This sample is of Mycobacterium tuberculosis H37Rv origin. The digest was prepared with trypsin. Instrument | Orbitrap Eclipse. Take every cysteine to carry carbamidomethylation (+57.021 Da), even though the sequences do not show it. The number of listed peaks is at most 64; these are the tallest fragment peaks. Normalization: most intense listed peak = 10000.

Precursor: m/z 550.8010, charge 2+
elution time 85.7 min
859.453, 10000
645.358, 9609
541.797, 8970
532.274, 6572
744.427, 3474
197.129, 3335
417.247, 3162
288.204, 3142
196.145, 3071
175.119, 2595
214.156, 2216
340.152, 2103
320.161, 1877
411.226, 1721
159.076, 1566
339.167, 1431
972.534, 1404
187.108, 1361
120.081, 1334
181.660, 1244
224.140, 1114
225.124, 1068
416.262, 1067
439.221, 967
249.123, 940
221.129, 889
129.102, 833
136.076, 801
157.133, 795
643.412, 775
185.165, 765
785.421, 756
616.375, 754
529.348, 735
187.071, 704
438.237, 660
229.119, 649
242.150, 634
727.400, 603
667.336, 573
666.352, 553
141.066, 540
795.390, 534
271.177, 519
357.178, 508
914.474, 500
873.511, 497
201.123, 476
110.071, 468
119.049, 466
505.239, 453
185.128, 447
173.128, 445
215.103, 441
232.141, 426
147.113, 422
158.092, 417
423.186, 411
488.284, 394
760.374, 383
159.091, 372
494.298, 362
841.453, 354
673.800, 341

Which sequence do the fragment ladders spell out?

Given a precursor m/z of 550.8010 and a charge of 2+, the neutral mass equals 1099.587 Da.

Starting from water plus a proton (19.018), the y series reads from the C-terminus:
y1 175.119: +156.101 = R
y2 288.204: +113.085 = L/I
y3 417.247: +129.043 = E
y4 532.274: +115.027 = D
y5 645.358: +113.084 = L/I
y6 744.427: +99.069 = V
y7 859.453: +115.026 = D
y8 972.534: +113.081 = L/I
Step from the last y ion to MH+: 128.06 = Q

b series, N-terminal residue first, counted from a proton (1.007):
b2 242.150: +241.143 = tentatively L/I + Q, order unknown
b3 357.178: +115.028 = D

Assigned peptide QLDVIDELR, theoretical mass 1099.587 Da. The mass differences alone cannot distinguish L from I.

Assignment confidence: 99%
Peak identities: 175.119 = y1, 288.204 = y2, 417.247 = y3, 532.274 = y4, 645.358 = y5, 744.427 = y6, 859.453 = y7, 972.534 = y8, 242.150 = b2, 357.178 = b3, 158.092 = y1-NH3, 271.177 = y2-NH3, 727.400 = y6-NH3, 224.140 = b2-H2O, 225.124 = b2-NH3, 339.167 = b3-H2O, 340.152 = b3-NH3, 438.237 = b4-H2O, 439.221 = b4-NH3, 666.352 = b6-H2O, 667.336 = b6-NH3, 795.390 = b7-H2O, 214.156 = a2, 541.797 = precursor-H2O++, 187.108 = internal DV-CO, 201.123 = internal LD-CO, 215.103 = internal DV, 229.119 = internal LD